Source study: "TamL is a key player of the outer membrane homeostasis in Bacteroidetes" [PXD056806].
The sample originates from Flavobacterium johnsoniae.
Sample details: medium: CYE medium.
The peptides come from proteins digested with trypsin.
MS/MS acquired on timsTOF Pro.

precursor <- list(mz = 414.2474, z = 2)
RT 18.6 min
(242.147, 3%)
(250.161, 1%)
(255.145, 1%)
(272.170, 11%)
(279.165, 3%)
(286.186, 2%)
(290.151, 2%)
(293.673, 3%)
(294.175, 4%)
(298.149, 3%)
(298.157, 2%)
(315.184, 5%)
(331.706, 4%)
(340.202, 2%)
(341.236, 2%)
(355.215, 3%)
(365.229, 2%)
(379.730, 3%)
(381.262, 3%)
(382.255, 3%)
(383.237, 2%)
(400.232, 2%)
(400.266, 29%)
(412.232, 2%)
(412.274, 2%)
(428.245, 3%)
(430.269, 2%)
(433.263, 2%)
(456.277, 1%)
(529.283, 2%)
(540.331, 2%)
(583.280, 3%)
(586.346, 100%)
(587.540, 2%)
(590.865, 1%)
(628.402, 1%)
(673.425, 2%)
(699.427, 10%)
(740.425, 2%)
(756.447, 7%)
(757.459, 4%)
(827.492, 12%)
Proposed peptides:
- AGIWKPR 99%
PTMs: none; Chemical formula: C39H62N12O8; Bond coverage: 5 of 6; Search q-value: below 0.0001; Precursor neutral mass: 826.480 Da; Order not shown by the fragments: P6-R7
Identified fragments:
242.147: b3
255.145: y2-NH3
272.170: y2
293.673: y4++
382.255: y3-H2O
383.237: y3-NH3
400.266: y3
412.232: int(WKP)
586.346: y4
699.427: y5
756.447: y6